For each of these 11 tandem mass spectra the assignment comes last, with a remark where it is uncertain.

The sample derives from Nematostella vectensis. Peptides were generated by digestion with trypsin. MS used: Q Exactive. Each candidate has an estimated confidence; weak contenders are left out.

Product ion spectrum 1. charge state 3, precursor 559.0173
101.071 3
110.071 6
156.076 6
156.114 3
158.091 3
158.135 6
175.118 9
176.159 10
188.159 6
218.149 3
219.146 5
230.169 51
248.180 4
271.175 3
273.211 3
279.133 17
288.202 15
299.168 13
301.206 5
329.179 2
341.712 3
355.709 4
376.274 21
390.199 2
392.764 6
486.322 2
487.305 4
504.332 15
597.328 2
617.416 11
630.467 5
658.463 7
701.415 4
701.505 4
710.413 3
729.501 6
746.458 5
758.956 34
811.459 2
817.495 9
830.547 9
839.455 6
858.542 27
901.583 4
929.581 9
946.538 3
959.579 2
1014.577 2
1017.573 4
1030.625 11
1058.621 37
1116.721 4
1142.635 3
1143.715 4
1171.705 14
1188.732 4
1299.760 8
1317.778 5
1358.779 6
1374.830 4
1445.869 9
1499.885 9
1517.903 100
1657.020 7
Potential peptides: no confident match

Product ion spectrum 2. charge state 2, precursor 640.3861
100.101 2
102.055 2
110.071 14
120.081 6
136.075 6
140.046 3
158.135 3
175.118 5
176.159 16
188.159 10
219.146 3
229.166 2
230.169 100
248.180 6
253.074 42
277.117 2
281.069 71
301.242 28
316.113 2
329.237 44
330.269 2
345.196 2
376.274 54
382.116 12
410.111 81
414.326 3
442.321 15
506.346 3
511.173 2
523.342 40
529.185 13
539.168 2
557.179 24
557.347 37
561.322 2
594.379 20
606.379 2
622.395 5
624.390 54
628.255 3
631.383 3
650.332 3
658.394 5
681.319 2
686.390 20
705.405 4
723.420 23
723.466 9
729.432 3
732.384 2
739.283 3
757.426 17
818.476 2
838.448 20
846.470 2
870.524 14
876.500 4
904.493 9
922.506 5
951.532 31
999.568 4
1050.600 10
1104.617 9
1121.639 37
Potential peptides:
- [TMT6plex]-VIDEAFK[TMT6plex] - probable, 95%
Marked peaks: intact tag 230.17; y1 376.27; b1 329.24; y2 523.34; b3 557.35; y6 951.53; a1 301.24; y4 723.42; b4 686.39; y5 838.45; y3 594.38; b5 757.43; b2 442.32; b6 904.49; immonium F 120.08; a4 658.39; y4-H2O 705.41; a6 876.50; a2 414.33; precursor-H2O++ 631.38; a5 729.43; immonium E 102.06; int DEA 316.11

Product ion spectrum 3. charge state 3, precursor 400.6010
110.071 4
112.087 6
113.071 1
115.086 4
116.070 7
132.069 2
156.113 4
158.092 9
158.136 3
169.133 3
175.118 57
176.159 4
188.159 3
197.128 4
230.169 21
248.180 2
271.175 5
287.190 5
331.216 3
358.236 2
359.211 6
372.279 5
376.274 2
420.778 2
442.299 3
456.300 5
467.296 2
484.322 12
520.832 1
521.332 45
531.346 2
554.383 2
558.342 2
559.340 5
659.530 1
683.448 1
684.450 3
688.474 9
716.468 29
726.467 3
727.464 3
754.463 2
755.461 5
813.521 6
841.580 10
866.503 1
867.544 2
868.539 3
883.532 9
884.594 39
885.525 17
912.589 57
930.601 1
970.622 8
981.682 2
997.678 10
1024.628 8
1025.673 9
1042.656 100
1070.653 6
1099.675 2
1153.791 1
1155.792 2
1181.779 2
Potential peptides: no confident match

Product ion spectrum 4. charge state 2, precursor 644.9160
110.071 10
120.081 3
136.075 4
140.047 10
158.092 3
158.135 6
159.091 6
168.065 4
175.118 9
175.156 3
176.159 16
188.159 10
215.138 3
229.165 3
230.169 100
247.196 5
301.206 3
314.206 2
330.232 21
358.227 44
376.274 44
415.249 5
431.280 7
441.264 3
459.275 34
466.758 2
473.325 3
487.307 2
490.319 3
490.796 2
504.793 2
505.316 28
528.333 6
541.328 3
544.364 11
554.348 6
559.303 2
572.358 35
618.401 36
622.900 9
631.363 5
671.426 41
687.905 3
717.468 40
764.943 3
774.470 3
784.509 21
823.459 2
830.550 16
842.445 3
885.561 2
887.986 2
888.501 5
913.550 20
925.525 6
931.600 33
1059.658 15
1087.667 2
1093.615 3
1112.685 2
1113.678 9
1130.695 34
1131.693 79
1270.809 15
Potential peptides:
- [TMT6plex]-QTLVLEK[TMT6plex] - favoured, 70%
Marked peaks: intact tag 230.17; y1 376.27; b1 358.23; b4 671.43; y4 717.47; y3 618.40; b3 572.36; b2 459.28; y6 931.60; y2 505.32; a1 330.23; b5 784.51; b6 913.55; y5 830.55; a3 544.36; a2 431.28; b3-H2O 554.35; int TL 215.14; b2-H2O 441.26; a6 885.56; int TLV 314.21; y2-H2O 487.31

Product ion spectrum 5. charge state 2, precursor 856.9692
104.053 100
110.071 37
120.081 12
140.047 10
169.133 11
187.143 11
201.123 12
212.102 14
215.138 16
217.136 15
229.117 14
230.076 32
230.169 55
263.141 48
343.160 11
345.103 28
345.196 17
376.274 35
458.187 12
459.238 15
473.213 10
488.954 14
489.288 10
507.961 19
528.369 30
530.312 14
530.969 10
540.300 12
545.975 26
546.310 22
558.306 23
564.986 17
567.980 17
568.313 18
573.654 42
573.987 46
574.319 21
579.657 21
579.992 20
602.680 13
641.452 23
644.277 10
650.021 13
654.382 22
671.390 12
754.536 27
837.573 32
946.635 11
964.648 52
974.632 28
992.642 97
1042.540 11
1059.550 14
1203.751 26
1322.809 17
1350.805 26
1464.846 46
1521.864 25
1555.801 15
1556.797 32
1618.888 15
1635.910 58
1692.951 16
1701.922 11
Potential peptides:
- [TMT6plex]-DNVISSVDFMK[TMT6plex] - favoured, 75%
Marked peaks: immonium M 104.05; intact tag 230.17; y1 376.27; b3 558.31; y3 654.38; b1 345.20; b2 459.24; b8 1059.55; a3 530.31; b4 671.39; b3-H2O 540.30; immonium F 120.08; y7 1042.54

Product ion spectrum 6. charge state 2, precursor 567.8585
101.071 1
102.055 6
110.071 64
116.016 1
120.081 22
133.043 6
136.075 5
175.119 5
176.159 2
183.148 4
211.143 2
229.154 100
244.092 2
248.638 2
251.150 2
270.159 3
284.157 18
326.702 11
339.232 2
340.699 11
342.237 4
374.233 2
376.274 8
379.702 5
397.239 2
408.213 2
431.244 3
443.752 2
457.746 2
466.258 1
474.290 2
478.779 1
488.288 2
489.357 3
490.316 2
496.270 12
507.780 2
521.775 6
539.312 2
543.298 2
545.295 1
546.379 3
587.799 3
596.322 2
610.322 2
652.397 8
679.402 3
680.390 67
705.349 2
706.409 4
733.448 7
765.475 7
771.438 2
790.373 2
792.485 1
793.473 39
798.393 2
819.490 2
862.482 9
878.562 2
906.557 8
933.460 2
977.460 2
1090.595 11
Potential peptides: unknown

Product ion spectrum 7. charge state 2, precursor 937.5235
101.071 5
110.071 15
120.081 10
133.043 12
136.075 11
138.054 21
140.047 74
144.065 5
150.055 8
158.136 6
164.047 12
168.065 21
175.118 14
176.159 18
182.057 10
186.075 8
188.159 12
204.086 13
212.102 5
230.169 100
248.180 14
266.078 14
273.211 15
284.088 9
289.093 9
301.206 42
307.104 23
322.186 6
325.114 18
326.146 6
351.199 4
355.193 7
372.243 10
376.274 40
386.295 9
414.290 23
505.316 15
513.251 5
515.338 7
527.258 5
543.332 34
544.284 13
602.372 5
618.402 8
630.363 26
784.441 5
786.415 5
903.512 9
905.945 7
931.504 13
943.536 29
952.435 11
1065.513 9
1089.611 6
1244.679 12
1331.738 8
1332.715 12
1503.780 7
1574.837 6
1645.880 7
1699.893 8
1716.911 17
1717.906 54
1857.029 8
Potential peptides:
- [TMT6plex]-AIESPGFPNNLEK[TMT6plex] - secure, 98%
Marked peaks: intact tag 230.17; b1 301.21; y1 376.27; b3 543.33; y6 943.54; b4 630.36; b2 414.29; a1 273.21; y2 505.32; b7 931.50; y9 1244.68; immonium F 120.08; a7 903.51; a2 386.30; y3 618.40; a3 515.34; int PNN 326.15; a4 602.37; b6 784.44

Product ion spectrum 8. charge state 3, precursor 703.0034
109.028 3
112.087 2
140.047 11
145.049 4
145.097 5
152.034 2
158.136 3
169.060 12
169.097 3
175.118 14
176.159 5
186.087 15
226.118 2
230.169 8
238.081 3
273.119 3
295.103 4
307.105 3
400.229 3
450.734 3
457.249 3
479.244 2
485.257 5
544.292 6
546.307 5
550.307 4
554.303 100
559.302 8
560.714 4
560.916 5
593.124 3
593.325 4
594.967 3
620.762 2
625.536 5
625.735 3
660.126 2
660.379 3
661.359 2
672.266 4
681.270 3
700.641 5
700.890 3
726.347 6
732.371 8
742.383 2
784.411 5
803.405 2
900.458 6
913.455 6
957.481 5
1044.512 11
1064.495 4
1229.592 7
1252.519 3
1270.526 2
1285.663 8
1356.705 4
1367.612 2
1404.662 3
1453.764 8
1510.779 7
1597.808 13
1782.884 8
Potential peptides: unidentified

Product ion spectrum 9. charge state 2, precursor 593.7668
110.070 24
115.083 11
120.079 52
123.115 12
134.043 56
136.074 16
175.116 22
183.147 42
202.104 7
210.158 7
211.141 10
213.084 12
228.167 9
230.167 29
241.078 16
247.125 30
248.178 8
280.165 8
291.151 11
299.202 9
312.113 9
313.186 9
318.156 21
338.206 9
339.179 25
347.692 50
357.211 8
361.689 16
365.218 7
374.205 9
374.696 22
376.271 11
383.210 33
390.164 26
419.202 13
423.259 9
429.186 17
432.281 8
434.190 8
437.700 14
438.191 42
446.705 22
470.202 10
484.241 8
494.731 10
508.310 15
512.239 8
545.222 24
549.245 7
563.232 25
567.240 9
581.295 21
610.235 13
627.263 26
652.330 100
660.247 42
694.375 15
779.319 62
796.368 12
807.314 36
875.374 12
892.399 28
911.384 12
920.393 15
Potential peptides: unassigned

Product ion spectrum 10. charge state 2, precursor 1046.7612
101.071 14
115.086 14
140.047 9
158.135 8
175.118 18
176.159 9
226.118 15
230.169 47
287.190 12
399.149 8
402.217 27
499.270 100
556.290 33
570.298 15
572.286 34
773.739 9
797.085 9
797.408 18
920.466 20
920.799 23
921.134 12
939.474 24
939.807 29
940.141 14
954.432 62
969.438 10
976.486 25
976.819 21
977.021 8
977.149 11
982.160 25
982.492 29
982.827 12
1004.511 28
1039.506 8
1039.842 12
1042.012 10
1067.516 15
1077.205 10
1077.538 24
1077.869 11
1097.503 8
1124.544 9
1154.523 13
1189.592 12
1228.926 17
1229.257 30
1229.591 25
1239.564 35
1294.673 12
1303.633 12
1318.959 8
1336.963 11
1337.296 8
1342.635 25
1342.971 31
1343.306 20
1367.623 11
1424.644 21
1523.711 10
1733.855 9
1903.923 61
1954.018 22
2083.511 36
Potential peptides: not identified

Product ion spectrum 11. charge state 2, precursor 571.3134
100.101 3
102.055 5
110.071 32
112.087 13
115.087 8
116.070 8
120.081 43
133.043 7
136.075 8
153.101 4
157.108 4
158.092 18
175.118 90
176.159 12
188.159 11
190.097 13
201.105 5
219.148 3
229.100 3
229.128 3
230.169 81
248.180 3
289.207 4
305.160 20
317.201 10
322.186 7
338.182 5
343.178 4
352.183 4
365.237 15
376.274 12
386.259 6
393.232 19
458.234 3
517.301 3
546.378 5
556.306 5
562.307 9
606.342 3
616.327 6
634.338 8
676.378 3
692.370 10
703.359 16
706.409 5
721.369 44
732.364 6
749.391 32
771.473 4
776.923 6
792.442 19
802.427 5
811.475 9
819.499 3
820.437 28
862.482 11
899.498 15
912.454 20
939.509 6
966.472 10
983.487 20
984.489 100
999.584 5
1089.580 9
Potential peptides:
- [TMT6plex]-YGPSSVFR - probable, 95%
Marked peaks: y1 175.12; intact tag 230.17; b5 721.37; immonium F 120.08; y7 749.39; b6 820.44; y2-NH3 305.16; a6 792.44; b1 393.23; y1-NH3 158.09; b5-H2O 703.36; a1 365.24; immonium R-NH3 112.09; y6 692.37; precursor-H2O++ 562.31; immonium Y 136.08; b4 634.34; y2 322.19; y7-NH3 732.36; b4-H2O 616.33; b6-H2O 802.43; y1-H2O 157.11; a4 606.34